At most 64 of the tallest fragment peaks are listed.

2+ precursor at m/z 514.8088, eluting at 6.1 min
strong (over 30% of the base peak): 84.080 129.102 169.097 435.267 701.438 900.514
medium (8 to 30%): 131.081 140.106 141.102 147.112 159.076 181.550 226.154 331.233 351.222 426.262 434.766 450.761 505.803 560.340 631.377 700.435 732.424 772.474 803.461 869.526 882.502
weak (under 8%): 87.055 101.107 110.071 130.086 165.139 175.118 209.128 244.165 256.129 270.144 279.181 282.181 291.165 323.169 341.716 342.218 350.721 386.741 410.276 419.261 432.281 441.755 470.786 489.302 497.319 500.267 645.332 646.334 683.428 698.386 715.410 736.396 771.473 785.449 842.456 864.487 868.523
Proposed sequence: KPATAAGTK(+56.03)K
Certainty: 0.90
Chemical formula: C45H81N13O14 | Calculated mass: 1027.6026 Da | Intensity explained: 40% | Protein match: Histone H1.3 (H1-3, P16402) | Protein positions: 161-170 | Organism: Homo sapiens | Measured neutral mass: 1027.603 Da | Stretches of unproven order: none
Labelled peaks:
- immonium K-NH3, 84.08
- a1, 101.11
- y1-H2O, 129.10
- y1-NH3, 130.09
- y1, 147.11
- b2-NH3, 209.13
- b2, 226.15
- int. PAT, 270.14
- b3-H2O, 279.18
- y2, 331.23
- y3, 432.28
- b9(2+), 441.76
- y9(2+), 450.76
- y4, 489.30
- precursor-H2O(2+), 505.80
- y5, 560.34
- y6, 631.38
- b8, 698.39
- y7, 732.42
- y8-H2O, 785.45
- y8, 803.46
- b9-H2O, 864.49
- b9, 882.50
- y9, 900.51

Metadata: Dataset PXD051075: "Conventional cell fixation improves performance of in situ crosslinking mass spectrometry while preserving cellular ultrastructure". Organisms in this study: Escherichia coli and Homo sapiens. Peptides were produced with trypsin as the protease. Fragmentation: HCD; instrument: Orbitrap Eclipse.